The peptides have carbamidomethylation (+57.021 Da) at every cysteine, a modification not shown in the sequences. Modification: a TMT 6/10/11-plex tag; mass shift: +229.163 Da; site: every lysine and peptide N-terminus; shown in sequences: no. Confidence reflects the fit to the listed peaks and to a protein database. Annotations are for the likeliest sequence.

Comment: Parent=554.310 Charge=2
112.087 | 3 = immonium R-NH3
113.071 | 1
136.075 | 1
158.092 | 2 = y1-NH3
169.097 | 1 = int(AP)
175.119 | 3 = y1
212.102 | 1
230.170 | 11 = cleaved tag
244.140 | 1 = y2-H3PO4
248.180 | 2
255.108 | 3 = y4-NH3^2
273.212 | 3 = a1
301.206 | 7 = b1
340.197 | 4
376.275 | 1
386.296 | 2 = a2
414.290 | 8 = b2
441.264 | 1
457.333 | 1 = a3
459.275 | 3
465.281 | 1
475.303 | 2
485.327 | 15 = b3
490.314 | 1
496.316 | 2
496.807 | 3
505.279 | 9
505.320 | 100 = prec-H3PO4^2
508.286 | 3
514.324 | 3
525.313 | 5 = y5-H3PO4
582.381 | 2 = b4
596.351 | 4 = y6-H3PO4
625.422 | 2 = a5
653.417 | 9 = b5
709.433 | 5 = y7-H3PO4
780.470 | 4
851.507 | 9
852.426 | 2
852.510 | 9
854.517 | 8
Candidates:
* ALAPALS(+79.97)R: very strong, 99%
Formula: C43[13C]4H84N12[15N]O15P | Calculated mass: 1106.6052 Da | Intensity explained: 73% | Bonds covered: 6 of 7 | Source protein: RING-type domain-containing protein (CHLRE_15g639504v5, A0A2K3CWU2) | Position in protein: 715-722 | Precursor neutral mass: 1106.605 Da

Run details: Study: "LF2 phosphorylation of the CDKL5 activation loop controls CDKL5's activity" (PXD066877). The material is from Chlamydomonas reinhardtii. Recorded for this sample: method: TMT 6-plex, Q Exactive Plus. The proteins had been digested by trypsin. How were the ions fragmented? By HCD.